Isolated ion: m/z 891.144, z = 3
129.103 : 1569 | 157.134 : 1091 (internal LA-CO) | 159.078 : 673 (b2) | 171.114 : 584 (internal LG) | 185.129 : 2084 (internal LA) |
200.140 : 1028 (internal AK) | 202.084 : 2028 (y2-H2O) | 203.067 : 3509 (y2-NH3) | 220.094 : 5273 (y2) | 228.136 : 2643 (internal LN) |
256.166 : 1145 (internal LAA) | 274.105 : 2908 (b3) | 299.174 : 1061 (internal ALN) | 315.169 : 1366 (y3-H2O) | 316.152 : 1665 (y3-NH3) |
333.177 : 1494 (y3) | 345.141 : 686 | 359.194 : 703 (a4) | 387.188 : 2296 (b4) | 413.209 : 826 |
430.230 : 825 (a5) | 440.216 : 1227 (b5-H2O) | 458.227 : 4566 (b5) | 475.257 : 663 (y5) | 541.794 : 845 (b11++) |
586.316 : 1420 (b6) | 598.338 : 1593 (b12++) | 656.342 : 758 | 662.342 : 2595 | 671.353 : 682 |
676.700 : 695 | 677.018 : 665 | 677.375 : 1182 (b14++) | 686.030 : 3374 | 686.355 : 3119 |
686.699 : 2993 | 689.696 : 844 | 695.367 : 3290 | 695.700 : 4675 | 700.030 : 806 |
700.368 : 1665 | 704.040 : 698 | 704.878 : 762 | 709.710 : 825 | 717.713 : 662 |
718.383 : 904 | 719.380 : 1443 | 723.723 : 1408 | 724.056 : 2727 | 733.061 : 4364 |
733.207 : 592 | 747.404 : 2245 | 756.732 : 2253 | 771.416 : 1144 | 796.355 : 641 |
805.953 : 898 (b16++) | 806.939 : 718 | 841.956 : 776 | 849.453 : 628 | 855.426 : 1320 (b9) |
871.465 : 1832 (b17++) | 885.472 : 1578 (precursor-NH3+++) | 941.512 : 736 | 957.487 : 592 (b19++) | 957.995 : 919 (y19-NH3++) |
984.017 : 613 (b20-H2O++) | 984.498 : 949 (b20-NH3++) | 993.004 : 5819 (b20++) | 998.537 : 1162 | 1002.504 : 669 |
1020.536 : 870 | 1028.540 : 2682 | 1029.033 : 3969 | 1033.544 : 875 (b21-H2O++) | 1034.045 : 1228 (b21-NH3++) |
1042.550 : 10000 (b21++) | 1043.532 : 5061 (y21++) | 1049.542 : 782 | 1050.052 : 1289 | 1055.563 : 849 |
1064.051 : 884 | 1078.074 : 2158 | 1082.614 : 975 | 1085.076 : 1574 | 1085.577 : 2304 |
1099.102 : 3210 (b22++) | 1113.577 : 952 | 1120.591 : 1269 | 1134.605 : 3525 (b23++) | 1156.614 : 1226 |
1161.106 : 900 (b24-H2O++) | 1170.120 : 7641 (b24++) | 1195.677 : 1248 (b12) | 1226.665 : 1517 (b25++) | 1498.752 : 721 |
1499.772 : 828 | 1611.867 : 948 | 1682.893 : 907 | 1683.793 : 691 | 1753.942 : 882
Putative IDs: {"TGDLAKPGDKVLGTKEMGDAVLAALNS": "99%"}
Mods: none; Chemical formula: C114H195N31O40S; Calculated monoisotopic mass: 2670.3898 Da; Intensity explained: 53%; Backbone bonds with an ion: 18 of 26; From protein: 3-isopropylmalate dehydrogenase (leuB, A0A8S0W8A3); Observed mass: 2670.410 Da; Order not fixed by the main ion series: T1-G2, P7-D9, K10-V11, G13-T14, K15-E16, G18-D19, N26-S27

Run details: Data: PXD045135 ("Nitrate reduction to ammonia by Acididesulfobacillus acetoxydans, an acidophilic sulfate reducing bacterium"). Species: Acididesulfobacillus acetoxydans. Conditions of this sample: strain: DSM 29876; material: cells; medium: anoxic basal medium with glycerol and yeast extract; time: mid-exponential phase; treatment: sulfate as electron acceptor (20 mM sulfate). Enzyme used for proteolysis: trypsin. Instrument and fragmentation method: Orbitrap Exploris 480, HCD.